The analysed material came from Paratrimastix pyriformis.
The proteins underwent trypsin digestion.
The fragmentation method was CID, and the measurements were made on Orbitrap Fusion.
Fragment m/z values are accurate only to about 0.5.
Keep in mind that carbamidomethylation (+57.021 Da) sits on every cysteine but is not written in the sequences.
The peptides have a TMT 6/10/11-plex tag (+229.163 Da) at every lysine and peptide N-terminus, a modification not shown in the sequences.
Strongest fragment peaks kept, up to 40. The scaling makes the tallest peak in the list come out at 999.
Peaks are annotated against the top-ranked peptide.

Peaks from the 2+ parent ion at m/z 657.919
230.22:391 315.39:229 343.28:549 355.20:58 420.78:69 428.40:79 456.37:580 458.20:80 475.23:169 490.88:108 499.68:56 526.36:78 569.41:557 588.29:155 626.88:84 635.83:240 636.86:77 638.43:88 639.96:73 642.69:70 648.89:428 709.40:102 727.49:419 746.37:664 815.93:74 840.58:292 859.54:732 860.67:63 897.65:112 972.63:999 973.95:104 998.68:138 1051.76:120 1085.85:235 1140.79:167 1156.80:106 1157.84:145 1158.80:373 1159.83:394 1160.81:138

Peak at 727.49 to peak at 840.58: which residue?
Observed difference: 113.09. Matching residue: leucine or isoleucine (L/I). Residue mass: 113.08.

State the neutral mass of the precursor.
1313.823 Da, which is the difference m/z − 1.00728 multiplied by 2.

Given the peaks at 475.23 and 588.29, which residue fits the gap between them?
The spacing of 113.06 matches leucine or isoleucine (L/I), whose residue mass is 113.08.

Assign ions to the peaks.
mz,ion
315.39,a1
343.28,b1
428.40,a2
456.37,b2
458.20,y5-NH3
475.23,y5
569.41,b3
588.29,y6
638.43,b4-H2O
648.89,prec-H2O^2
727.49,b5
746.37,y8
840.58,b6
859.54,y9
860.67,y9 M+1
897.65,b7
972.63,y10
998.68,b8
1051.76,b9-H2O
1140.79,b10

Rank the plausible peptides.
LLLSALGTAAR, confident